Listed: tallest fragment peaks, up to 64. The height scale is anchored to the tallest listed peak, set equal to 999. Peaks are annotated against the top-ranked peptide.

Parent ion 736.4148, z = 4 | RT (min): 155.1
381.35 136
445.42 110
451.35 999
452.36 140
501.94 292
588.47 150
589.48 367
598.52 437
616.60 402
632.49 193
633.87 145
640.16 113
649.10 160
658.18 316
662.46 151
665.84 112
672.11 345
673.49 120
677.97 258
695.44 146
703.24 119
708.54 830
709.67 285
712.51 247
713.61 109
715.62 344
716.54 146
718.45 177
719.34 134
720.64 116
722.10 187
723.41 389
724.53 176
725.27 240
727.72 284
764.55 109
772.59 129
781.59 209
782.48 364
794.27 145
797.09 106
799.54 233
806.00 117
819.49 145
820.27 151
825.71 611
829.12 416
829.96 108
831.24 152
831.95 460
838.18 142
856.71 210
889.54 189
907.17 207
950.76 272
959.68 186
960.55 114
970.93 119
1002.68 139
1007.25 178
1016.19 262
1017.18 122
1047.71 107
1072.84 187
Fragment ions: 451.35 -> y1, 598.52 -> y2, 712.51 -> y3, 799.54 -> y4, 806.00 -> y11++, 856.71 -> y12++, 907.17 -> y13++, 632.49 -> b3, 889.54 -> b5, 1002.68 -> b6, 838.18 -> b12++, 959.68 -> b14++, 1016.19 -> b15++, 1072.84 -> b16++, 695.44 -> y3-NH3, 829.12 -> b12-H2O++, 781.59 -> b11++ or y4-H2O, 452.36 -> y1 13C, 713.61 -> y3 13C
First choice: (+304.21)-DVIEQLQTTQTIQDILSNFK(+304.21)
Certainty: very strong, 99%
Lower-ranked matches: nothing close
Modified residues: a TMTpro tag on the N-terminus and a TMTpro tag on K20 | Precursor mass error: +1.5 ppm | Matched intensity: 32% | Protein match: TAF5-like RNA polymerase II p300/CBP-associated factor-associated factor 65 kDa subunit 5L (TAF5L, O75529) | Organism: Homo sapiens | Order not fixed by the main ion series: D1-I3, E4-Q5, Q10-I12, Q13-D14

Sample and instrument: Sample species: Homo sapiens. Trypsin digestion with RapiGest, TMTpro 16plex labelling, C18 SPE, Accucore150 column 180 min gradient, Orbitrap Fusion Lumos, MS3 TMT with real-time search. Protein cleavage by trypsin. Peptides were fragmented with CID and the spectra were recorded on Orbitrap Fusion Lumos. Fragment masses are of low resolution, good to about 0.5 m/z.